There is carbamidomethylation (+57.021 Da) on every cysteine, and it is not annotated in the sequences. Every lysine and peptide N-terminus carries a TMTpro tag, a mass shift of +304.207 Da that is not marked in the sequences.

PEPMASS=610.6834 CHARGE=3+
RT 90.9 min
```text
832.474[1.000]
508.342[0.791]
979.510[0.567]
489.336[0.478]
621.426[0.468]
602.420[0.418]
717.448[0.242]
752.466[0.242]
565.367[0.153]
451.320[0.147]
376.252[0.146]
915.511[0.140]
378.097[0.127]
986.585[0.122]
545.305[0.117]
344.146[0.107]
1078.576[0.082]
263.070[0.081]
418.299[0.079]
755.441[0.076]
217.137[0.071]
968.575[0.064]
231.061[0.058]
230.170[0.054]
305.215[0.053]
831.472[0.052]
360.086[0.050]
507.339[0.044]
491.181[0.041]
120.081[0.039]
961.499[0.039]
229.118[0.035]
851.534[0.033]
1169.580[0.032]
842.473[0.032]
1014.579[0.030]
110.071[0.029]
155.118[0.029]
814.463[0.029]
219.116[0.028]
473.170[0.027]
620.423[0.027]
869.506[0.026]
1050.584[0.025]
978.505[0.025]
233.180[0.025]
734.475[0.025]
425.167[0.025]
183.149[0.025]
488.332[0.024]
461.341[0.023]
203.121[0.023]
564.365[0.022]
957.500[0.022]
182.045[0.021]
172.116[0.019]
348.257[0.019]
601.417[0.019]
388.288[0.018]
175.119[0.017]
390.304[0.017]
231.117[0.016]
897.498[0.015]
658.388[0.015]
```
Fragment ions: 203.121 -> VM-28 internal | 229.118 -> LD internal | 231.061 -> DD internal | 231.117 -> VM internal | 263.070 -> DM[Oxidation] internal | 305.215 -> cleaved tag | 344.146 -> LDD internal | 348.257 -> a1 | 376.252 -> b1 | 378.097 -> DDM[Oxidation] internal | 451.320 -> y1 | 461.341 -> a2 | 489.336 -> b2 | 491.181 -> LDDM[Oxidation] internal | 508.342 -> y2 | 602.420 -> b3 | 621.426 -> y3 | 717.448 -> b4 | 752.466 -> y4 | 814.463 -> b5-18 | 832.474 -> b5 | 851.534 -> y5 | 915.511 -> b6-64 | 961.499 -> b6-18 | 979.510 -> b6 | 1014.579 -> b7-64 | 1050.584 -> a7 | 1078.576 -> b7
Sequence: AILDDM[Oxidation]VMLGK (prob. 99%)
Monoisotopic mass: 1829.0288 Da; Explained intensity: 79%; Bonds covered: 10 of 10; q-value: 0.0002; Protein match: Long-chain-fatty-acid--CoA ligase 6 (Acsl6, P33124); Protein's organism: Rattus norvegicus; Precursor neutral mass: 1829.028 Da; Stretches of unproven order: none
Further peaks fit a co-eluting peptide: LFPPDDSPLPVSSR (3+, m/z 611.00): 175.119 -> y1 | 545.305 -> y5 | 565.367 -> b2 | 658.388 -> y6 | 755.441 -> y7 | 842.473 -> y8 | 957.500 -> y9 | 1169.580 -> y11

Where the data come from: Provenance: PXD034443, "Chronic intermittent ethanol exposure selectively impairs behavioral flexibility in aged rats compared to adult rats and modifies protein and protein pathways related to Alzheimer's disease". Sampled organism(s): Rattus norvegicus. For digestion, trypsin was used. Instrument: Q Exactive HF.